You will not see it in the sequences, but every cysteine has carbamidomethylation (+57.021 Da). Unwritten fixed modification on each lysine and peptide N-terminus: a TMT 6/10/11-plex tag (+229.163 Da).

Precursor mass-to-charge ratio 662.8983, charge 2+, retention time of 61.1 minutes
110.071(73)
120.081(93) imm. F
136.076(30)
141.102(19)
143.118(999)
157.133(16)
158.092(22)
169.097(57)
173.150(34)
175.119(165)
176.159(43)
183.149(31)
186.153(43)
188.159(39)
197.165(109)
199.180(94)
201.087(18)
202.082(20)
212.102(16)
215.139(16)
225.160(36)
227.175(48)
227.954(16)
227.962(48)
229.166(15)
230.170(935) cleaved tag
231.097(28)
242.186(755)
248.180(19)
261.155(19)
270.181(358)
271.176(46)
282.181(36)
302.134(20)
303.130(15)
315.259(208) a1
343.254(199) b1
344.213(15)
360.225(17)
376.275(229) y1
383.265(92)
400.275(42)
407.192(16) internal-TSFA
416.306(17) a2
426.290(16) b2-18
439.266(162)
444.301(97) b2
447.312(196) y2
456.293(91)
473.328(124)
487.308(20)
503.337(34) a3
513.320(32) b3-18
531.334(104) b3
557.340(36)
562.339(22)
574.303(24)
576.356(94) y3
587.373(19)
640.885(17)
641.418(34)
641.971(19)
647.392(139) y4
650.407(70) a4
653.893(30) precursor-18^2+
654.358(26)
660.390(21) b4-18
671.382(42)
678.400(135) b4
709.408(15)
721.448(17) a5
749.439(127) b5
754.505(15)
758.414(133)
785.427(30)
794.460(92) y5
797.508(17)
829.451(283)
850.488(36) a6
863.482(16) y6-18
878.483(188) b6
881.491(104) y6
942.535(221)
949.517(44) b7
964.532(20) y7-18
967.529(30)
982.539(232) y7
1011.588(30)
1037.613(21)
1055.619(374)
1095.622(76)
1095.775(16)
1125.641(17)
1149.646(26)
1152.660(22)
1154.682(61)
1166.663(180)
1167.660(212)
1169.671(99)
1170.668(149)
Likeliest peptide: ITSFAEAK
Certainty: 99%
Alternatives: -
Calculated mass: 1323.7804 Da | Explained intensity: 37% | Cleavages seen: 7 of 7 | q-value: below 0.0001 | Residues whose order the peaks leave open: none

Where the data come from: Organism of origin: Drosophila melanogaster. Conditions of this sample: material: embryos; time: 18-24 h after egg laying; extract: anti-HA immunoprecipitation; mixed conditions: BRWD3-HA IP and Oregon-R control IP, 3 replicates each. Proteolysis: trypsin. Instrument: Orbitrap Fusion; fragmentation: HCD.